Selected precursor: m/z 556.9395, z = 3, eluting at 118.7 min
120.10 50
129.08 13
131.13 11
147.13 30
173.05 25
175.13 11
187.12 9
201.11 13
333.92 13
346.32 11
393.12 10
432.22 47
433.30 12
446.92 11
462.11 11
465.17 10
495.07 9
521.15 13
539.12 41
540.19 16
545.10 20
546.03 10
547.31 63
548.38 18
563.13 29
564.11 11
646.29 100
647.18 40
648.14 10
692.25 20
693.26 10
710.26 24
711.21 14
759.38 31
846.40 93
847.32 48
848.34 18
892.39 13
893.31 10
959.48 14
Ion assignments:
175.13	y1 +R
432.22	y3 +WA
547.31	y4 +D
646.29	y5 +V
759.38	y6 +I
846.40	y7 +S
959.48	y8 +I
462.11	b4
563.13	b5 +T
710.26	b6 +F
201.11	b2-H2O
692.25	b6-H2O
892.39	b8-H2O
120.10	immonium F
433.30	y3 isotope
548.38	y4 isotope
564.11	b5 isotope
647.18	y5 isotope
711.21	b6 isotope
847.32	y7 isotope
Peptide: M(ox)ADQTFISIVDWAR
Certainty: 99%
Formula: C74H113N19O23S | Calculated monoisotopic mass: 1667.7977 Da | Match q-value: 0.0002 | Source protein: Steroidogenic factor 1 (Nr5a1, P33242) | Residues: 269-282 | Protein's organism: Mus musculus | Stretches of unproven order: M1-Q4, W12-A13

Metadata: The sample comes from Mus musculus. Sample conditions: material: foetal testis; time: embryonic day 16.5; genotype: wild type; treatment: benzonase; extract: anti-HA immunoprecipitation. Peptides were generated by digestion with trypsin. Fragmentation: HCD; instrument: Orbitrap Fusion Lumos. MS2 resolution: low (0.5 m/z tolerance).